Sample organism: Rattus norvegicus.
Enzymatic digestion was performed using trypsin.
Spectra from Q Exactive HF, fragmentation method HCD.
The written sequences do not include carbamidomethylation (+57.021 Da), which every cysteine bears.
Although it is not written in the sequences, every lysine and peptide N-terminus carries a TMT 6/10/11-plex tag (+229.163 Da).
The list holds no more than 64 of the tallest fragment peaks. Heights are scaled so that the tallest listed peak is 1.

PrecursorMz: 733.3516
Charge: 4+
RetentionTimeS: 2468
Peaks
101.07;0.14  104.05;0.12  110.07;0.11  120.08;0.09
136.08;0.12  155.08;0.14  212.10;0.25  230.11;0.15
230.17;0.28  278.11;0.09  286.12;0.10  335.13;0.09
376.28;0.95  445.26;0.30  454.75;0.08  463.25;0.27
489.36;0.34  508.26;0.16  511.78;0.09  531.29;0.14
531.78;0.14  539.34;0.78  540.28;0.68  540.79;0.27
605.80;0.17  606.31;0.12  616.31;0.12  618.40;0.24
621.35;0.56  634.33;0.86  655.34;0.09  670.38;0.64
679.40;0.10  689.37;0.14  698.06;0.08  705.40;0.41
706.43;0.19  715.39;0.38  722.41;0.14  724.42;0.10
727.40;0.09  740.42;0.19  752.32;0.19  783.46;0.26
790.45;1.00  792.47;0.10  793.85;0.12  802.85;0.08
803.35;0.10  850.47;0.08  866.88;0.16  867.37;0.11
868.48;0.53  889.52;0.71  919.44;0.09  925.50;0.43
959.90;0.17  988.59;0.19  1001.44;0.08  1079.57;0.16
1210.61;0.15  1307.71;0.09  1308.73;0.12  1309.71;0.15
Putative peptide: DYFYTHTACDTQGETQLMYK [very high]
Modifications: only the fixed ones
Formula: C124[13C]8H194N28[15N]2O41S2
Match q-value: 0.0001
Residues the ladder does not order: D1-Y2, F3-T5, H6-D10, G13-Q16
Interpreted peaks:
imm(Q)	101.07
imm(M)	104.05
imm(H)	110.07
imm(F)	120.08
imm(Y)	136.08
intact tag	230.17
y1	376.28
b2	508.26
y2	539.34
y3	670.38
b10^2	752.32
y4	783.46
b11-H2O^2	793.85
b11^2	802.85
b11^2 iso1	803.35
b12^2	866.88
b5	919.44